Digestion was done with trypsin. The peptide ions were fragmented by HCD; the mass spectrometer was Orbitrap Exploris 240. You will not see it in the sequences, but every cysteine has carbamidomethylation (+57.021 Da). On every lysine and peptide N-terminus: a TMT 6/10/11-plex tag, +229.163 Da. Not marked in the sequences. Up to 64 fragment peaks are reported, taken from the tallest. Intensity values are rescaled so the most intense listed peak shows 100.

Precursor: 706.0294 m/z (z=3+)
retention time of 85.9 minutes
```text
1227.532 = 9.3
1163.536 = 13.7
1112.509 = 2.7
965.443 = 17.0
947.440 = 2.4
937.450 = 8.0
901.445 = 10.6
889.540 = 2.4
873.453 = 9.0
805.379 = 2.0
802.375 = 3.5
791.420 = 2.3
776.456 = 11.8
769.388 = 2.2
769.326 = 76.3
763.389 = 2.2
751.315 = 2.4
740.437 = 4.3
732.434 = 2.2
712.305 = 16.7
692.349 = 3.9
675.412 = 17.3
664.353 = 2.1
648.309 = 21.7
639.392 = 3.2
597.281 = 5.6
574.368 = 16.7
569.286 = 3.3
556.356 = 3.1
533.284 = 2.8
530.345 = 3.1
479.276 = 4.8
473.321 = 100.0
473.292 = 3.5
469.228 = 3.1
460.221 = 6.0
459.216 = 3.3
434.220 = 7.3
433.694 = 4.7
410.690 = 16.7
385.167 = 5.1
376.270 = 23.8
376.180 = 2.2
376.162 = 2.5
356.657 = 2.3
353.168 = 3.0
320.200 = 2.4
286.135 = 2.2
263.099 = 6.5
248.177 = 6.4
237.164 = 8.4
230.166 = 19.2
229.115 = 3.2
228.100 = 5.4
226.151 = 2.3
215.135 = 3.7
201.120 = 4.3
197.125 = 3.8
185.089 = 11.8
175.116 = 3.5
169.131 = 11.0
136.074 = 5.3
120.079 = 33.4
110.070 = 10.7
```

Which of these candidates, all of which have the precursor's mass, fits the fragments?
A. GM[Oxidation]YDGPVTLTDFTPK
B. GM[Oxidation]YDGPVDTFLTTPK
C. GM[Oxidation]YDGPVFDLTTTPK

Candidate C: GM[Oxidation]YDGPVFDLTTTPK.

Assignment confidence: secure, 99%
Labelled peaks:
473.321,y2
769.326,b5
120.079,imm F
376.270,y1
648.309,b4-CH4SO
230.166,whole tag
675.412,y4
965.443,b7
574.368,y3
712.305,b4
1163.536,b9-CH4SO
776.456,y5
169.131,internal PV-CO
901.445,b7-CH4SO
1227.532,b9
237.164,y2²⁺
937.450,a7
434.220,b2
263.099,internal FD
597.281,b3
136.074,imm Y
201.120,internal DL-CO
197.125,internal PV
215.135,internal LT
802.375,b6-CH4SO
569.286,a3
459.216,internal PVFD
229.115,internal DL
556.356,y3-H2O
533.284,b3-CH4SO
1112.509,b8
889.540,y6
751.315,b5-H2O
947.440,b7-H2O
376.180,internal FDL